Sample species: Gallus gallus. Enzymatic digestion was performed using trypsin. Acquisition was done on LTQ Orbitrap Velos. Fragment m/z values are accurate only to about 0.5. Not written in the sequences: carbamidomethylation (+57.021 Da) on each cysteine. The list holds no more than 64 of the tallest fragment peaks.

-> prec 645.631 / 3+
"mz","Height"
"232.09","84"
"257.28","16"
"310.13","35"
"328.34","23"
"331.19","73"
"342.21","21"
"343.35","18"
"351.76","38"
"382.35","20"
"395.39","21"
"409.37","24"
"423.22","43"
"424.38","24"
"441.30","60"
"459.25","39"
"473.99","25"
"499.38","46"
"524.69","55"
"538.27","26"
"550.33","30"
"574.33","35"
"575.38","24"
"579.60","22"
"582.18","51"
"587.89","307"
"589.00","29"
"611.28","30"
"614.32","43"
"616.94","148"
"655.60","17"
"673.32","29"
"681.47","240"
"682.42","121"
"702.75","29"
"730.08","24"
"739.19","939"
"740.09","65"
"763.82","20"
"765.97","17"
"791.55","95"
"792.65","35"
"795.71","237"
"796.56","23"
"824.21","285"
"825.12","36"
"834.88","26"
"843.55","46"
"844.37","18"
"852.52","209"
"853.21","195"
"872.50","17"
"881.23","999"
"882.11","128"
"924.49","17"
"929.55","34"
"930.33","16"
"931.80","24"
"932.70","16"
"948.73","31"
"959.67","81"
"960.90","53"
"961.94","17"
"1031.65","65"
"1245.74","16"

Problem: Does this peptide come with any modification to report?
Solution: No modifications to list.

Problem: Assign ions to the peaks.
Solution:
y(2) or b(3) 232.09
y(6)^2+ 351.76
y(7)^2+ 409.37
b(6)-H2O 441.30
b(6) 459.25
b(7) 574.33
y(17)^3+ 587.89
y(18)^3+ 616.94
b(8) 673.32
y(12)^2+ 681.47
y(13)^2+ 739.19
y(14)^2+ 795.71
y(15)^2+ 824.21
y(16)^2+ or b(17)^2+ 852.52
y(17)^2+ or b(18)^2+ 881.23

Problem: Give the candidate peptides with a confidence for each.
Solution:
1) SSGGGLDVSQTEDRQADGR [99%]

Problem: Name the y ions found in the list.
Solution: y6, y7, y12, y13, y14, y15, y17 and y18.

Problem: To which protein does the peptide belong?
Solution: Ig-like domain-containing protein (A0A8V0XEJ5), residues 160 to 178.

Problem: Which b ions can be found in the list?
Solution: b6, b7 and b8.

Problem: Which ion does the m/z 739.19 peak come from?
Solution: m/z 739.19 is y(13)^2+: the last 13 residues (DVSQTEDRQADGR), charge 2+.